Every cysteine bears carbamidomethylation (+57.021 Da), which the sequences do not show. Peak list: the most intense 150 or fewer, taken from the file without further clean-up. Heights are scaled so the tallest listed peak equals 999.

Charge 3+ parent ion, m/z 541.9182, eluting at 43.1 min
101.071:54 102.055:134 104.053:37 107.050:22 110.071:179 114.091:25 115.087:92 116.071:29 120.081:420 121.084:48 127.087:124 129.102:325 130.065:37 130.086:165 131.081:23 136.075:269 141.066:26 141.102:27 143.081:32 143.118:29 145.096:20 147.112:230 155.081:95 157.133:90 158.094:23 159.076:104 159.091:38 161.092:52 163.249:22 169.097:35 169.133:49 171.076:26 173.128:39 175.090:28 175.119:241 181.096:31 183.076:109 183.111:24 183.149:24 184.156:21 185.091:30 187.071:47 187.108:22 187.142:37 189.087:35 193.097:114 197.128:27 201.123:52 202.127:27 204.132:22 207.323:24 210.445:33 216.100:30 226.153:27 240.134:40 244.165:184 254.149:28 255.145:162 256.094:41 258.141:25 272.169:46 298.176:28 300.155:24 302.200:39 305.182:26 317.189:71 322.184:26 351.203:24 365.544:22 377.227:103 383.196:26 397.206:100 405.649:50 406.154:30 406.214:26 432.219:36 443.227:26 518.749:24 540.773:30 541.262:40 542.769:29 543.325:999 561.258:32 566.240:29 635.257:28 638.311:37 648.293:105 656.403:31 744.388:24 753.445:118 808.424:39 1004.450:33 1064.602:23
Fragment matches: 175.119 [y1], 317.189 [y3], 432.219 [y4], 561.258 [y5], 648.293 [y6], 1004.450 [y9], 189.087 [b2], 158.094 [y1-NH3], 171.076 [b2-H2O], 161.092 [a2], 102.055 [immonium E], 110.071 [immonium H], 120.081 [immonium F], 121.084 [immonium F 13C]
Proposed sequence: TSFFHNELSEDAAR
Certainty: 99%
PTMs: none
Elemental formula: C70H102N20O25
Mass error: +0.2 ppm
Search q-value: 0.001
Source protein: Activator of Hsp90 ATPase AHSA1-like N-terminal domain-containing protein (PHATRDRAFT_47589, B7G468)
Organism: Phaeodactylum tricornutum
Residues the ladder does not order: T1-S2, F3-H5, N6-L8

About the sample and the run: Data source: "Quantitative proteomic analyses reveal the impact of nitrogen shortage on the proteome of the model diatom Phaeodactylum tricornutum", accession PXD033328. The biological material was derived from Phaeodactylum tricornutum. Sample conditions: strain: Pt1 CCMP2561; material: cells; time: 7 days. The proteins underwent trypsin digestion. Acquisition details: instrument Q Exactive HF, fragmentation HCD.